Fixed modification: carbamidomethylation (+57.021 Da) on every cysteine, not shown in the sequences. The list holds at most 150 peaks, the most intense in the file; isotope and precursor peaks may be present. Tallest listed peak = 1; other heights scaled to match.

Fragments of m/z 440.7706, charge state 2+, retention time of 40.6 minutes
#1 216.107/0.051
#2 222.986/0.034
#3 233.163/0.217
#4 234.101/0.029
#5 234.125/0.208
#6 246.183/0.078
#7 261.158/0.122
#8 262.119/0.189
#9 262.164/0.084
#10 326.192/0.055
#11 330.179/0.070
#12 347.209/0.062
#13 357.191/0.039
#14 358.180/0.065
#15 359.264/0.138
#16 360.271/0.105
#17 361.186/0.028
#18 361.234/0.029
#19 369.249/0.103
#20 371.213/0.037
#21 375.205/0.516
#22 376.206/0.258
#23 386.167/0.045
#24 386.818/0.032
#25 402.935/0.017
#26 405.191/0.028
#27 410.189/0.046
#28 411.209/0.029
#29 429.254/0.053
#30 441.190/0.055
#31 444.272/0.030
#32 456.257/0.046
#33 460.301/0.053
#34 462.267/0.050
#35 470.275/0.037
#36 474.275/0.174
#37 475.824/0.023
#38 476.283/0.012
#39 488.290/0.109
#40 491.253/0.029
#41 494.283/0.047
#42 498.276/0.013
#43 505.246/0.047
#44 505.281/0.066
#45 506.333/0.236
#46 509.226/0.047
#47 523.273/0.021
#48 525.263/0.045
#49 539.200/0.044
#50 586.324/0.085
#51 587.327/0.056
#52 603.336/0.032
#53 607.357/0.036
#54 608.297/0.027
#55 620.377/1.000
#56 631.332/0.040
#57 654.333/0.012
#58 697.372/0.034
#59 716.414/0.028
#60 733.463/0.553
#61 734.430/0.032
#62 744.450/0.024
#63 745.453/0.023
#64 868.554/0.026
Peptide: FLNFIVK - firm, 99%
Elemental formula: C45H69N9O9; Theoretical neutral mass: 879.5218 Da; Precursor error: +5.5 ppm; Share of listed intensity explained: 68%; Cleavages seen: 6 of 6; Source protein: chorismate mutase (BruAb1_1804, Q57B64); Location: 81-87; Species: Brucella abortus; Measured neutral mass: 879.527 Da
Matched peaks:
| m/z | ion |
|---|---|
| 246.18 | y(2) |
| 359.26 | y(3) |
| 506.33 | y(4) |
| 620.38 | y(5) |
| 733.46 | y(6) |
| 261.16 | b(2) |
| 375.21 | b(3) |
| 734.43 | b(6) |
| 357.19 | b(3)-H2O |
| 358.18 | b(3)-NH3 |
| 505.25 | b(4)-NH3 |
| 716.41 | b(6)-H2O |
| 233.16 | a(2) |
| 347.21 | a(3) |
| 234.13 | int(NF-CO) |
| 262.12 | int(NF) |
| 474.28 | int(NFIV) |
| 488.29 | int(LNFI) |
| 376.21 | b(3) isotope |

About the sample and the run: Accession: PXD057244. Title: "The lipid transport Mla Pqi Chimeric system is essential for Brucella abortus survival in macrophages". Sampled organism(s): Brucella abortus. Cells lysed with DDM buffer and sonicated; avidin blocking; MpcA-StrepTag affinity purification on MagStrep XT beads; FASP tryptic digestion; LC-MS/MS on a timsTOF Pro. Digestion was done with trypsin. Instrument used: timsTOF Pro.